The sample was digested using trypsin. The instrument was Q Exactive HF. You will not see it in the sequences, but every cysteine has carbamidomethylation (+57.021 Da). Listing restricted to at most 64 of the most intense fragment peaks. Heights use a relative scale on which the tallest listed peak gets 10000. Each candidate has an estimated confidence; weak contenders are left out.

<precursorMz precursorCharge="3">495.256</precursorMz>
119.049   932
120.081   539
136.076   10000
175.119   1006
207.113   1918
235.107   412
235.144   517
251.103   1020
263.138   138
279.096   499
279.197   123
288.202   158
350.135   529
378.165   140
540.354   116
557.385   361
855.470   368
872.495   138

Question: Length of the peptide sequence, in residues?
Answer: It contains 12 residues.

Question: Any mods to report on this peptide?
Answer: No, nothing to report.

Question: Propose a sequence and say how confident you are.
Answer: YADYVAEDIRIR, secure

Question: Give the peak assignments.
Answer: y(1) +R (175.119) | y(2) +I (288.202) | y(4) +IR (557.385) | y(4)++ (279.197) | y(7) +AED (872.495) | b(2) +YA (235.107) | b(3) +D (350.135) | y(4)-NH3 (540.354) | y(7)-NH3 (855.470) | a(2) (207.113) | internal YV-CO (235.144) | internal DY-CO (251.103) | internal YV (263.138) | internal DY (279.096) | internal DYV (378.165) | Imm-Y (136.076)

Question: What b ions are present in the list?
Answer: b2 and b3.

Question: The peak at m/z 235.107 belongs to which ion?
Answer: At m/z 235.107 the ion is b(2), which denotes the first 2 residues (YA), charge 1+.